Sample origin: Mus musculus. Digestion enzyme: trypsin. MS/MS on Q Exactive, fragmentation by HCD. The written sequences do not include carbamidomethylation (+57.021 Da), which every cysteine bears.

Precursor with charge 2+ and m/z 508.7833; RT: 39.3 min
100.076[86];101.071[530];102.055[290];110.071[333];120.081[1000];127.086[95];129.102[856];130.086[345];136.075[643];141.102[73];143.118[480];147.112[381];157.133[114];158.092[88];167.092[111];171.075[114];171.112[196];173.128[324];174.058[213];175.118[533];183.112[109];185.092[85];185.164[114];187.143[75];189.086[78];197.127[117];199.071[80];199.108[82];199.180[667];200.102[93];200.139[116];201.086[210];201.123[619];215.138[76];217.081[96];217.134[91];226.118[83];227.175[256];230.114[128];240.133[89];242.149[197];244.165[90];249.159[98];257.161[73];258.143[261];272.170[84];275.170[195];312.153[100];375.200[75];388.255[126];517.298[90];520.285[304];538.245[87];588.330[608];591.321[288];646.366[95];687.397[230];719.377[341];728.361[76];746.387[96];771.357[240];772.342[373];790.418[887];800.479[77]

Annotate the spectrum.
147.112 y1+ +K | 275.170 y2+ +Q | 388.255 y3+ +I | 517.298 y4+ +E | 588.330 y5+ +A | 687.397 y6+ +V | 800.479 y7+ +L | 217.081 b2+ +ES | 129.102 y1-H2O+ | 130.086 y1-NH3+ | 257.161 y2-H2O+ | 258.143 y2-NH3+ | 199.071 b2-H2O+ | 312.153 b3-H2O+ | 102.055 a1+ | 189.086 a2+ | 101.071 immonium Q

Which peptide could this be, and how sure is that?
ESLVAEIQK
Match confidence: 0.99
Other possibilities: none

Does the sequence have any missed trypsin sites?
Zero.

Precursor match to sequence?
Error -2.9 ppm vs. calculated m/z 508.7848.

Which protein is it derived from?
Histidine--tRNA ligase, mitochondrial (Hars2, Q99KK9), residues 492 to 500.

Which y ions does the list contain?
y1, y2, y3, y4, y5, y6 and y7.